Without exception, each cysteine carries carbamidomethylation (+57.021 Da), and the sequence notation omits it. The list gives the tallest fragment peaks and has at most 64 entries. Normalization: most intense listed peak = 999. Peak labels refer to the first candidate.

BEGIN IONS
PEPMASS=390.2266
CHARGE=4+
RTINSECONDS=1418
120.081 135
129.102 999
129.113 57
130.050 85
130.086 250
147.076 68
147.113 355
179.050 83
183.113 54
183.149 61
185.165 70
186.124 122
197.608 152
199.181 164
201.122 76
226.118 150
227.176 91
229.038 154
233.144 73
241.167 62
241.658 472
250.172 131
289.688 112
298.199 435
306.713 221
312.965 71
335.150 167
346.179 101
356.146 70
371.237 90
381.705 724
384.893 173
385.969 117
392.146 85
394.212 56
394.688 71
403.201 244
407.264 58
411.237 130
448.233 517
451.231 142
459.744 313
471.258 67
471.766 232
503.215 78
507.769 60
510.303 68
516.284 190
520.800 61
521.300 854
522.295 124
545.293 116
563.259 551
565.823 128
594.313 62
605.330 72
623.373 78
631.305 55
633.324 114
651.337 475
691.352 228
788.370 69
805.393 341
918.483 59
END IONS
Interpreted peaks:
* 563.26 = y4
* 448.23 = y3
* 805.39 = y6
* 459.74 = y7++
* 403.20 = y6++
* 691.35 = y5
* 516.28 = y8++
* 335.15 = y2
* 451.23 = y7-NH3++
* 411.24 = b4-NH3
* 565.82 = y9++
* 186.12 = b2
* 385.97 = p-NH3++++
* 346.18 = y5++
* 179.05 = y1
* 394.69 = y6-NH3++
* 788.37 = y6-NH3
* 510.30 = b5-NH3
* 471.26 = int. INKD
* 507.77 = y8-NH3++
* 918.48 = y7
* 129.11 = imm. R
Top hit: KGKNVLINKDIRC 0.99
Modifications: only the fixed ones; Molecular formula: C66H120N22O19S; Calculated mass: 1556.8821 Da; Precursor error: -3.1 ppm; Share of listed intensity explained: 32%; Bonds covered: 10 of 12; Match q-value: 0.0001; Source protein: Calreticulin (CALR, P27797); Organism: Homo sapiens; Order not fixed by the main ion series: K1-G2, K3-N4

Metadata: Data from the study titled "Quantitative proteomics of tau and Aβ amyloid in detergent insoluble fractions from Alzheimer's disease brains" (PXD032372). Origin (species): Homo sapiens. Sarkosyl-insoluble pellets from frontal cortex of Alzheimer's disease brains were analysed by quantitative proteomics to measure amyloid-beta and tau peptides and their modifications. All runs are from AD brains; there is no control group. The sample: material: frontal cortex; clinical group: Alzheimer's disease. Enzyme used for proteolysis: Lys-N. Instrument used: Orbitrap Eclipse. Fragmentation used: HCD.